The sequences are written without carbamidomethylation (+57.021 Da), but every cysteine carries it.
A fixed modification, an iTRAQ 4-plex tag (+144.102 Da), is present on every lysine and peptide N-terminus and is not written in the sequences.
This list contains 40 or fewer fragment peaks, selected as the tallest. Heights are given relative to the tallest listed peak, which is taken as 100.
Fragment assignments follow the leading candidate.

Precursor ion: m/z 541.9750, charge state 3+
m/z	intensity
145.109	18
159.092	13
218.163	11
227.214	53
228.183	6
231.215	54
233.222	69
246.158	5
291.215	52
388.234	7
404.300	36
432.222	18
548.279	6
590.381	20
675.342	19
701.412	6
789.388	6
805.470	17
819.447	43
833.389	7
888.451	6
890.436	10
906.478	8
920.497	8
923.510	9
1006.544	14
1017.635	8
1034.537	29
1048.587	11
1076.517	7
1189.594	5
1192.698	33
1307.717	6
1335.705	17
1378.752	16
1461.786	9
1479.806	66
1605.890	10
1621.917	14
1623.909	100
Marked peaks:
| m/z | ion |
|---|---|
| 291.215 | y1 |
| 404.300 | y2 |
| 590.381 | y3 |
| 805.470 | y5 |
| 920.497 | y6 |
| 1192.698 | y7 |
| 1307.717 | y8 |
| 1378.752 | y9 |
| 246.158 | b1 |
| 432.222 | b3 |
| 819.447 | b5 |
| 906.478 | b6 |
| 1034.537 | b7 |
| 701.412 | y4-NH3 |
| 218.163 | a1 |
| 1006.544 | a7 |
| 1623.909 | parent |
| 159.092 | imm W |
| 145.109 | cleaved tag |
Leading candidate: TADKDSQWLK
Conf.: 99%
Next best: none
Molecular formula: C64[13C]9H118N17[15N]3O21; Calculated mass: 1622.8993 Da; Error: +2.4 ppm; Explained intensity: 53%; Bonds covered: 9 of 9; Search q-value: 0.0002; Stretches of unproven order: none

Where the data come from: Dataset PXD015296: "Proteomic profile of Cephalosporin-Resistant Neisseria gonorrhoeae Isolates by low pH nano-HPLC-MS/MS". The sample comes from Neisseria gonorrhoeae. Experimental condition: material: cells; medium: GC agar; time: 20 h growth; extract: whole-cell lysate, tryptic peptides; itraq channels: reference strain ATCC 49226 (114) and three cephalosporin-resistant clinical isolates (115, 116, 117). The proteins underwent trypsin digestion. Mass spectrometer: Q Exactive.